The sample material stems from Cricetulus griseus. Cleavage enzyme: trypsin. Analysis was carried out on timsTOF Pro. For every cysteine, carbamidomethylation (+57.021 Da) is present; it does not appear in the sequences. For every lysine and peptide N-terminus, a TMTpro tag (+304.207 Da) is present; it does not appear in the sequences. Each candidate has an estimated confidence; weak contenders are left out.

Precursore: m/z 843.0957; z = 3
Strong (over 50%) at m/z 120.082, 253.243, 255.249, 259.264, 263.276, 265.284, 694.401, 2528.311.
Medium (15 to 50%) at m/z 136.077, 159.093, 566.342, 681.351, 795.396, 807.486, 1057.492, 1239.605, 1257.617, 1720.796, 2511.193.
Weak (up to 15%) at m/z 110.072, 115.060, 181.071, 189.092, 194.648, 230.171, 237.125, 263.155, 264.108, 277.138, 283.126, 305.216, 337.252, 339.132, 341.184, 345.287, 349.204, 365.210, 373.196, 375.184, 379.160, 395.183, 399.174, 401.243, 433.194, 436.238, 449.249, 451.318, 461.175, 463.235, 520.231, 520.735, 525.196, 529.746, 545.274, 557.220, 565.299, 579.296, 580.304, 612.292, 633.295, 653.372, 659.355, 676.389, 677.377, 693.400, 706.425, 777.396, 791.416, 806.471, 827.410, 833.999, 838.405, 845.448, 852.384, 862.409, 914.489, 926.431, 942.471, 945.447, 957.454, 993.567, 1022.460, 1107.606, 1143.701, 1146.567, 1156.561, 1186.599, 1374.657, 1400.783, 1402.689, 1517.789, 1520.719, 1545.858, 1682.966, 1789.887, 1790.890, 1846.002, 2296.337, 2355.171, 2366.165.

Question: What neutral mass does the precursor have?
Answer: Neutral mass = 3 × (m/z − 1.00728) = 2526.265 Da.

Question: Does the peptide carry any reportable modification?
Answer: No, none to report.

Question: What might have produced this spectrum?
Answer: GSMTNFDVTYNWIQDK
Certainty: confident

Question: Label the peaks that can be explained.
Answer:
y3+: 694.401
Imm-F: 120.082
Imm-W: 159.093
Imm-Y: 136.077
b7+: 1057.492
y4+: 807.486
b5+: 795.396
b9+: 1257.617
y2+: 566.342
b12+: 1720.796
b9-H2O+: 1239.605
b4+: 681.351
b3+: 580.304
b6+: 942.471
y3-NH3+: 677.377
y1+: 451.318
b8+: 1156.561
y6+: 1107.606
y5+: 993.567
b5-H2O+: 777.396
y3-H2O+: 676.389
whole tag: 305.216
int TYN: 379.160